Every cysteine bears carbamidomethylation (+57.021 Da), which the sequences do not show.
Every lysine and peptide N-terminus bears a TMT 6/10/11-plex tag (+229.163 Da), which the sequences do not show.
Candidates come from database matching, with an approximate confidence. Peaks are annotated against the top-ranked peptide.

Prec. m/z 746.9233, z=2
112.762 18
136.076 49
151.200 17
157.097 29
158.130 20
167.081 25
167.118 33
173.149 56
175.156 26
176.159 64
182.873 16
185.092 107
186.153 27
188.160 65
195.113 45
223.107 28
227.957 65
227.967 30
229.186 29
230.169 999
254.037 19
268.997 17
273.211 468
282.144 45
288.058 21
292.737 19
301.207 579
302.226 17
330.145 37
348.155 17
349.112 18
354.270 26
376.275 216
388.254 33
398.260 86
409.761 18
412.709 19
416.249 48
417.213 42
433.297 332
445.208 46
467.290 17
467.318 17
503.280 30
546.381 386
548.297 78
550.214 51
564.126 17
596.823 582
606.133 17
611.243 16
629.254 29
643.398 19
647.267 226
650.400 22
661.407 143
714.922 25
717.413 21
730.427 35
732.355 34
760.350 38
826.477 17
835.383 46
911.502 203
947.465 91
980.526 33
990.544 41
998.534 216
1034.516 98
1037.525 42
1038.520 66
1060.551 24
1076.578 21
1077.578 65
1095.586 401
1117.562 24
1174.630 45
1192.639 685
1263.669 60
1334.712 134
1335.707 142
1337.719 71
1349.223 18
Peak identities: {"136.076": "immonium Y", "157.097": "int(PS-CO)", "167.081": "int(PS-H2O)", "167.118": "int(PP-CO)", "185.092": "int(PS)", "195.113": "int(PP)", "230.169": "cleaved tag", "273.211": "a1", "282.144": "int(PPS)", "301.207": "b1", "330.145": "int(PSY-H2O)", "348.155": "int(PSY)", "376.275": "y1", "398.260": "b2", "433.297": "y2", "445.208": "int(PPSY)", "467.318": "a3", "546.381": "y3", "548.297": "y8 2+", "550.214": "int(PSYSD)", "596.823": "y9 2+", "643.398": "y4-H2O", "647.267": "int(PPSYSD)", "661.407": "y4", "730.427": "y5-H2O", "911.502": "y6", "947.465": "b7", "980.526": "y7-H2O", "998.534": "y7", "1060.551": "b8", "1077.578": "y8-H2O", "1095.586": "y8", "1117.562": "b9", "1174.630": "y9-H2O", "1192.639": "y9"}
Assignment: APPSYSDLGK, 99%
Chemical formula: C62[13C]8H111N13[15N]2O20 | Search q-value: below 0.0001 | Protein: Voltage-dependent anion-selective channel (porin, Q94920) | Protein positions: 2-11 | Organism: Drosophila melanogaster | Neutral mass: 1491.832 Da

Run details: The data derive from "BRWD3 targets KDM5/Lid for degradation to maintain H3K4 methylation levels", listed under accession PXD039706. Species: Drosophila melanogaster. Recorded for this sample: material: embryos; time: 18-24 h after egg laying; extract: anti-HA immunoprecipitation; mixed conditions: BRWD3-HA IP and Oregon-R control IP, 3 replicates each. Digested with trypsin. The instrument was Orbitrap Fusion, and the fragmentation method was HCD.